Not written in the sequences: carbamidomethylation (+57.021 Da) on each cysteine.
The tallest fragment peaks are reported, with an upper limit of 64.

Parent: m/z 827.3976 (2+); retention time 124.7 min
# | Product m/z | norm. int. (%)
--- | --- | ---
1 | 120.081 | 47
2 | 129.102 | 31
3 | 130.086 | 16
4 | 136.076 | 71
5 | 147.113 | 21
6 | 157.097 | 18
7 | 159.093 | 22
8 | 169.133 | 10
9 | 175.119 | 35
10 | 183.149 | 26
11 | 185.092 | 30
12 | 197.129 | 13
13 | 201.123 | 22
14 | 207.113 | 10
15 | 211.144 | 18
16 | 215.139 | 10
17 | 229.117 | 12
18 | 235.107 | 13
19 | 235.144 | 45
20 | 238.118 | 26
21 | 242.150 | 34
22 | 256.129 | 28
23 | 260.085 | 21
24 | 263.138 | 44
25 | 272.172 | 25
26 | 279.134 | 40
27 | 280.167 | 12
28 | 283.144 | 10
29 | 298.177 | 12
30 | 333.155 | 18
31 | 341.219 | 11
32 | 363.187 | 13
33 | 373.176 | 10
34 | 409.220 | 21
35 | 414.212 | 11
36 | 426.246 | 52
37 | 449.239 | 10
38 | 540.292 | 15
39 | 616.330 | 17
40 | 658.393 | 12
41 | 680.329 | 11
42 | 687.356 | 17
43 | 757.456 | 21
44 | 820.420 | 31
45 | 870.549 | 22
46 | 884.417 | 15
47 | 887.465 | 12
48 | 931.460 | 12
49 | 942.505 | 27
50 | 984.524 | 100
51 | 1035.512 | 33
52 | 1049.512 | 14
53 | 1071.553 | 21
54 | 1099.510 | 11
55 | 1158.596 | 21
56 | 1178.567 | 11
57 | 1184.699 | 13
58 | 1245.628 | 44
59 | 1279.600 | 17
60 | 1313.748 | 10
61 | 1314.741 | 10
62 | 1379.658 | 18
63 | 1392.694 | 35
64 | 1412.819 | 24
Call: IPSAWSQGFGM(ox)LTDK
Conf.: confident
Calculated mass: 1652.7868 Da
Precursor mass error: -3.7 ppm
Bond coverage: 7 of 14
Source protein: acid phosphatase (G4VLJ3)
Species: Schistosoma mansoni
Observed mass: 1652.781 Da
Fragment assignments:
| m/z | ion |
|---|---|
| 120.081 | imm(F) |
| 129.102 | y1-H2O |
| 130.086 | y1-NH3 |
| 147.113 | y1 |
| 159.093 | imm(W) |
| 183.149 | a2 |
| 211.144 | b2 |
| 280.167 | b3-H2O |
| 298.177 | b3 |
| 363.187 | y3 |
| 616.330 | y6-CH4SO |
| 680.329 | y6 |
| 820.420 | y8-CH4SO |
| 884.417 | y8 |
| 1035.512 | y10-CH4SO |
| 1099.510 | y10 |
| 1379.658 | y13-CH4SO |
Probable co-eluting peptide: VYFSSSPSLFNPPGR, 2+, precursor 827.91. Ions: y1 175.119, b2 263.138, y4 426.246, y5 540.292, y6 687.356, y9 984.524, y10 1071.553, y11 1158.596, y12 1245.628, y13 1392.694

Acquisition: Biological source: Schistosoma mansoni. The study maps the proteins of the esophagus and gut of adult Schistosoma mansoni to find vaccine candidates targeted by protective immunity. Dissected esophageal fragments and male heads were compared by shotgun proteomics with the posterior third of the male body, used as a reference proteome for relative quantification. The sample: material: male posterior third (back end); time: adult, 45 days after mouse infection; sex: male. Proteolysis: trypsin.